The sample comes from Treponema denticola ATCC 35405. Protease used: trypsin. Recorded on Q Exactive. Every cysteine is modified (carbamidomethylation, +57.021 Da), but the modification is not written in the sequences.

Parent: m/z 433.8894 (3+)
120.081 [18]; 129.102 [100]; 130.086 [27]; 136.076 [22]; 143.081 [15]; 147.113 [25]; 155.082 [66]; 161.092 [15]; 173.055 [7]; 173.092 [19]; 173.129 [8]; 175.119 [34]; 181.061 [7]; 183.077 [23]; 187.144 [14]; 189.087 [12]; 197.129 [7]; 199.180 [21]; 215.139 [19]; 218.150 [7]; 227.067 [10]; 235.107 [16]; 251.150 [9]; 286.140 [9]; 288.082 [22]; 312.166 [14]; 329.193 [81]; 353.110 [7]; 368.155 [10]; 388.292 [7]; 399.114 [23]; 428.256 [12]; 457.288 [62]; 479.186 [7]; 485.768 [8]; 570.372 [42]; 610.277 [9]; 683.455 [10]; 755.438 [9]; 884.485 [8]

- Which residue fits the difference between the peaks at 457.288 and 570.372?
  Here the gap is 113.084, a match for leucine or isoleucine (L/I) with its residue mass of 113.084.

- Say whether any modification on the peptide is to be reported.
  No, none to report.

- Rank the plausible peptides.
  EAEDGDLIKPGR (confident, 99%)

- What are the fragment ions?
  a2 173.09
y1 175.12
b2-H2O 183.08
internal GDL 286.14
internal DGD 288.08
y3-NH3 312.17
y3 329.19
y8++ 428.26
y4 457.29
y9++ 485.77
y5 570.37
y6 683.46